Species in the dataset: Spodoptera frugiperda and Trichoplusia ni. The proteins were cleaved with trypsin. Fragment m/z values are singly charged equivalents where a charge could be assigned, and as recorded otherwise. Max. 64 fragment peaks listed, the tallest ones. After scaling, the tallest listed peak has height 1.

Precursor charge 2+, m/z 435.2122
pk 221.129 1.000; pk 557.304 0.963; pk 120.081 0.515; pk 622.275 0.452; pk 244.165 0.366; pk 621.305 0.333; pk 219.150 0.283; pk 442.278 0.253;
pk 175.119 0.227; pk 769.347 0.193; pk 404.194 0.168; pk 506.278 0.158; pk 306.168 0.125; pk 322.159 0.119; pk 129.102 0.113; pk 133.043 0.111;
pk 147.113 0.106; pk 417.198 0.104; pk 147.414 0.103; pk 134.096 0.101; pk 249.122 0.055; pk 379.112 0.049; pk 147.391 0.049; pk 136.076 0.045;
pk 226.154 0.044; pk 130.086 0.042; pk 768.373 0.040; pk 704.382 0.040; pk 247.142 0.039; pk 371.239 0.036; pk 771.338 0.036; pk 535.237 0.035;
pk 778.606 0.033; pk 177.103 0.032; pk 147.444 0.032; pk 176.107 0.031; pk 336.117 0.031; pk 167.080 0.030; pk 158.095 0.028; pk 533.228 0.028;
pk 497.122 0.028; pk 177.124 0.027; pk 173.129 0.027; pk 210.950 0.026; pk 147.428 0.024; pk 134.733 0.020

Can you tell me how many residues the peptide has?
7 residues long.

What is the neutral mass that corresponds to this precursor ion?
By the relation M = (m/z − 1.00728) × 2, M is 868.410 Da.

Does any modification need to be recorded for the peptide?
Yes, the peptide carries oxidation on M6.

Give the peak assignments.
175.119 [y1 +R], 322.159 [y2 +M[+15.9949]], 506.278 [y4 +AL], 621.305 [y5 +D], 768.373 [y6 +F], 249.122 [b2 +TF], 158.095 [y1-NH3], 371.239 [y3-CH4SO], 442.278 [y4-CH4SO], 557.304 [y5-CH4SO], 221.129 [a2], 120.081 [Imm-F]

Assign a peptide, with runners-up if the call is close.
TFDALM[+15.9949]R
Estimated probability: 0.98